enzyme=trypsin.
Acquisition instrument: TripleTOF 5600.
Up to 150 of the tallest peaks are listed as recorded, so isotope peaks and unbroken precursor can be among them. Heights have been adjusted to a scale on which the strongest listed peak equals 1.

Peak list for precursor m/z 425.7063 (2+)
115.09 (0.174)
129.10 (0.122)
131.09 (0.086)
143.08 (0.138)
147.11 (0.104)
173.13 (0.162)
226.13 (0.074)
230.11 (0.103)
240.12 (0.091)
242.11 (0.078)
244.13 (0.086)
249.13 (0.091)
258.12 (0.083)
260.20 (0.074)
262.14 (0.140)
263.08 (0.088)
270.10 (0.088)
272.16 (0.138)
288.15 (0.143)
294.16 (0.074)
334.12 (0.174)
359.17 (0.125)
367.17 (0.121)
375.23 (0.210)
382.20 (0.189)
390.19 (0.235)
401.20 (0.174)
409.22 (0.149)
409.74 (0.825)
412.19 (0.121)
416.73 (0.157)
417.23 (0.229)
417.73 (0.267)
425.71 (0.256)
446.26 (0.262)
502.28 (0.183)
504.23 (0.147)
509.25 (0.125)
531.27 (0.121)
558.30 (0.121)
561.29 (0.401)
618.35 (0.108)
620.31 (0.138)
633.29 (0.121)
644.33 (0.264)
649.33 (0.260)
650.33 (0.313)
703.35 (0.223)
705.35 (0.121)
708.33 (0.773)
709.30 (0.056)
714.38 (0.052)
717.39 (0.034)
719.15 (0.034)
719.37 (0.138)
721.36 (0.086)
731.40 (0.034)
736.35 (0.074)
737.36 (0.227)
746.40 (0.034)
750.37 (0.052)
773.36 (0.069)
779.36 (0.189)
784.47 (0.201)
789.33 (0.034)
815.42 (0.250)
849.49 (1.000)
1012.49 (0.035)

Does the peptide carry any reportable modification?
Yes. What should be reported: oxidation on M3.

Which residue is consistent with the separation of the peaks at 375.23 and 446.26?
The match is alanine (A): gap 71.03, residue mass 71.04.

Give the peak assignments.
a2 = 115.09; y1-H2O = 129.10; b2 = 143.08; y1 = 147.11; y2-H2O = 244.13; y2 = 262.14; y3 = 375.23; y7²⁺ = 390.19; y4 = 446.26; y5 = 561.29; y6-CH4SO = 644.33; y6 = 708.33; y7 = 779.36

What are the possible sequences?
  AAM[Oxidation]DAIDK (confidence 0.90)

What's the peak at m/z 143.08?
m/z: 143.08 | Ion: b2 | Description: the first 2 residues (AA), charge 1+

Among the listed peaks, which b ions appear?
b2.

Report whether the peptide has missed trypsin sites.
No missed sites.